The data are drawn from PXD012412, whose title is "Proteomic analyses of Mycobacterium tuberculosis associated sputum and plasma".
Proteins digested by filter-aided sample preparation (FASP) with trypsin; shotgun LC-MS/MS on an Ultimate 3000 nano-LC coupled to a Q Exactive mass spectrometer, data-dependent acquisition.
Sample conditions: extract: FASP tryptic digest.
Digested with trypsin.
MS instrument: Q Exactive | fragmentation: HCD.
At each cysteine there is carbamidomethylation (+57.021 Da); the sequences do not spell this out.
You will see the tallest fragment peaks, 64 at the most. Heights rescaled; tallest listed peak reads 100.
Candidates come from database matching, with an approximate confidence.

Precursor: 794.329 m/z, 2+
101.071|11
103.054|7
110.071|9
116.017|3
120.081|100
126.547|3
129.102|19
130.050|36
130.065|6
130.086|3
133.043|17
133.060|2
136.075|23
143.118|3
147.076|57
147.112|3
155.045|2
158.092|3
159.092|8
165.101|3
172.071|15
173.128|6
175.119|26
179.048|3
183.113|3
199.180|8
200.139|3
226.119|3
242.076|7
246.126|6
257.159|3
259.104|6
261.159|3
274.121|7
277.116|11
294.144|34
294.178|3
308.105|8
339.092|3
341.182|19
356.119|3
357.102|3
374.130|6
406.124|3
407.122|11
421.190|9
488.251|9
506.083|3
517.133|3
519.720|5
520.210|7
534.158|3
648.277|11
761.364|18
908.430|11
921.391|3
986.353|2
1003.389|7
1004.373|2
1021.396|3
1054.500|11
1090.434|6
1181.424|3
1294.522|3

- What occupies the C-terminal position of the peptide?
  Q, that is, glutamine.

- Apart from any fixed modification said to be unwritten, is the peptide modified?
  No modifications to list.

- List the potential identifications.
  NGSDCPDKFCLFQ, probability 99%

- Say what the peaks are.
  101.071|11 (immonium Q)
103.054|7 (?)
110.071|9 (?)
116.017|3 (?)
120.081|100 (immonium F)
126.547|3 (?)
129.102|19 (?)
130.050|36 (y1-NH3)
130.065|6 (?)
130.086|3 (?)
133.043|17 (immonium C(cam))
133.060|2 (?)
136.075|23 (?)
143.118|3 (?)
147.076|57 (y1)
147.112|3 (?)
155.045|2 (b2-NH3)
158.092|3 (?)
159.092|8 (?)
165.101|3 (?)
172.071|15 (b2)
173.128|6 (?)
175.119|26 (?)
179.048|3 (?)
183.113|3 (?)
199.180|8 (?)
200.139|3 (?)
226.119|3 (?)
242.076|7 (b3-NH3)
246.126|6 (int CL-CO)
257.159|3 (?)
259.104|6 (b3)
261.159|3 (int LF)
274.121|7 (int CL)
277.116|11 (y2-NH3)
294.144|34 (y2)
294.178|3 (?)
308.105|8 (int FC)
339.092|3 (?)
341.182|19 (int PDK)
356.119|3 (b4-H2O)
357.102|3 (b4-NH3)
374.130|6 (b4)
406.124|3 (?)
407.122|11 (?)
421.190|9 (int FCL)
488.251|9 (int PDKF)
506.083|3 (?)
517.133|3 (b5-NH3)
519.720|5 (?)
520.210|7 (?)
534.158|3 (b5)
648.277|11 (int PDKFC)
761.364|18 (int PDKFCL)
908.430|11 (?)
921.391|3 (?)
986.353|2 (?)
1003.389|7 (b9-H2O)
1004.373|2 (b9-NH3)
1021.396|3 (b9)
1054.500|11 (y8)
1090.434|6 (?)
1181.424|3 (b10)
1294.522|3 (b11)

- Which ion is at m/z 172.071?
  What appears at m/z 172.071 is b2, namely the first 2 residues (NG), charge 1+.

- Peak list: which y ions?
  y1, y2 and y8.